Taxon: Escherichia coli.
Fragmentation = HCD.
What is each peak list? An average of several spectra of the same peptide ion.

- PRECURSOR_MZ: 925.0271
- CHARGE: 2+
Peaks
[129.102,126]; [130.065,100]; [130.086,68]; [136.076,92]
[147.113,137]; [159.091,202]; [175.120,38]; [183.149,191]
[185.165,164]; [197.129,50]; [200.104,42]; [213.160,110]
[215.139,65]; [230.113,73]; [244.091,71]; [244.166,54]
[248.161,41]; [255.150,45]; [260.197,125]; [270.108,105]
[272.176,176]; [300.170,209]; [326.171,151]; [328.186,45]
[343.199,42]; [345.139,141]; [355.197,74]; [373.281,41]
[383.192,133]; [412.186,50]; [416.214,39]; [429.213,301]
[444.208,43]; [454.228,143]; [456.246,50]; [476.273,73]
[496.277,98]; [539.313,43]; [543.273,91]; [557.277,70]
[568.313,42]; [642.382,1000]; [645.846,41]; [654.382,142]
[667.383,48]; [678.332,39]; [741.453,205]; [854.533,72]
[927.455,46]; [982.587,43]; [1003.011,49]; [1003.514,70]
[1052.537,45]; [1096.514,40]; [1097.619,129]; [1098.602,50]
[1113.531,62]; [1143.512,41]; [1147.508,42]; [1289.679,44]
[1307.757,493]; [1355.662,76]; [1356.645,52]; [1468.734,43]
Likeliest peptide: WLEIPIDQLVPGDIIK
Certainty: 0.99
Molecular formula: C88H141N19O24
Theoretical neutral mass: 1848.0397 Da
Matched intensity: 67%
What each peak is:
129.102,y1-H2O
130.086,y1-NH3
147.113,y1
159.091,imm W
185.165,int LV-CO
197.129,int VP
213.160,int LV
244.091,int DQ
260.197,y2
270.108,int PGD
272.176,a2
300.170,b2
326.171,int PID
373.281,y3
383.192,int PGDI
429.213,b3
454.228,int PIDQ
456.246,int DQLV
496.277,int PGDII
642.382,y6
654.382,y12++
741.453,y7
854.533,y8
982.587,y9
1097.619,y10
1307.757,y12